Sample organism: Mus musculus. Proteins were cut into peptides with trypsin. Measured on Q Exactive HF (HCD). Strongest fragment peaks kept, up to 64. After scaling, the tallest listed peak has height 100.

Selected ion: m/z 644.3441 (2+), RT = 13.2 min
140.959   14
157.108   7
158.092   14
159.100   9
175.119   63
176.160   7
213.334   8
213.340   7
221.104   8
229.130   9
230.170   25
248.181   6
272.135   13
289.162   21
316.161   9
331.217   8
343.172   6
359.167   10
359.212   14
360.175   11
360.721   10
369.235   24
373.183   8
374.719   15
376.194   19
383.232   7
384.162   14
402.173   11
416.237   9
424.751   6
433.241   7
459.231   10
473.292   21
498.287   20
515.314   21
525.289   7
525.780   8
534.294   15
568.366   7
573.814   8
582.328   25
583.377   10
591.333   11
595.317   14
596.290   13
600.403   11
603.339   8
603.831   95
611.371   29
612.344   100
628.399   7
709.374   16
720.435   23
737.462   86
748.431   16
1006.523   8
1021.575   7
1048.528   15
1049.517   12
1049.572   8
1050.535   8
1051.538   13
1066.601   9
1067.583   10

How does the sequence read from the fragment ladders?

A precursor at m/z 644.3441 with charge 2+ means a neutral mass of 1286.674 Da.

From a start of water plus a proton (19.018), the y ions read from the C-terminal end:
y1 175.119: +156.101 = R
y2 289.162: +114.043 = N
y3 376.194: +87.032 = S
From: last y ion; to: whole peptide (MH+); difference: 911.49 = a stretch that the mass alone does not identify

Take a proton (1.007) as the start and read the b series from the N-terminus:
b1 359.212: +358.205 = E with the terminal +229.16
b2 515.314: +156.102 = R
b3 628.399: +113.085 = L/I

Across the two ladders, b 628.399 to the complement of y 376.194: 284.10 = a gap that could be H + M(+15.99)

Combined: (tmt)-ERL(284.10 Da)SNR. These steps give only the mass of each gap. L stands for leucine or isoleucine, which have the same mass.

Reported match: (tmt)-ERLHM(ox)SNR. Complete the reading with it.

The gap of 284.10 is HM(ox), calculated 284.094.
Peptide mass: 1286.672 Da (calculated).

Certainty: 0.99
Fragment ions: 612.344 precursor-CH4SO++ | 175.119 y1 | 611.371 b3-NH3 | 230.170 cleaved tag | 515.314 b2 | 289.162 y2 | 498.287 b2-NH3 | 376.194 y3 | 709.374 y6-CH4SO | 748.431 b4-NH3 | 374.719 b4-NH3++ | 359.212 b1 | 158.092 y1-NH3 | 596.290 y5-CH4SO | 272.135 y2-NH3 | 600.403 a3 | 359.167 y3-NH3 | 459.231 y4-CH4SO | 331.217 a1 | 1049.572 b7-CH4SO | 628.399 b3 | 383.232 b4++ | 157.108 y1-H2O